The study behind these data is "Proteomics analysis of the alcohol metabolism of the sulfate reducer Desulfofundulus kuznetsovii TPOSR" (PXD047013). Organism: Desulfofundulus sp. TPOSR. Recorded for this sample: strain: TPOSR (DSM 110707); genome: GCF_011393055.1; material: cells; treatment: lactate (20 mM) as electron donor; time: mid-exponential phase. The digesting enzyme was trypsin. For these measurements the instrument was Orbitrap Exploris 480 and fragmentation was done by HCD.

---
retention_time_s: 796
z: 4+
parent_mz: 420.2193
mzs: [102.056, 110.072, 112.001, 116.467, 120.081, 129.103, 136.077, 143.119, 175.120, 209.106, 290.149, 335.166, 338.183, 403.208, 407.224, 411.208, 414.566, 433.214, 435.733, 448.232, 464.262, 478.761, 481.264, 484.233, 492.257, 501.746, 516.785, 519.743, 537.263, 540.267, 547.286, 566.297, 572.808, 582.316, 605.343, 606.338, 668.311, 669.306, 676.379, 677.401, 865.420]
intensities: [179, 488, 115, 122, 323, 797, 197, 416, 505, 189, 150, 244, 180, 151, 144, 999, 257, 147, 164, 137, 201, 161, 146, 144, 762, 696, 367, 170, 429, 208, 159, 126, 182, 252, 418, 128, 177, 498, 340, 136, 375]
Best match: RYTALAHGNFKEDR
Confidence: confident
Modified residues: none
Theoretical neutral mass: 1676.8383 Da
Error: +5.8 ppm
Share of listed intensity explained: 51%
Cleavages seen: 8 of 13
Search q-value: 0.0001
Protein: Pseudouridine synthase (SAMN02745219_00508, A0A1M6BTI1)
Residues: 170-183
Precursor neutral mass: 1676.848 Da
Explained peaks: 175.120: y1+ | 290.149: y2+ | 547.286: y4+ | 865.420: y7+ | 433.214: y7++ | 501.746: y8++ | 537.263: y9++ | 492.257: b4+ | 605.343: b5+ | 676.379: b6+ | 407.224: b7++ | 435.733: b8++ | 566.297: b10++ | 403.208: b3-H2O+ | 464.262: a4+ | 209.106: int AH | 102.056: E immonium | 110.072: H immonium | 120.081: F immonium | 136.077: Y immonium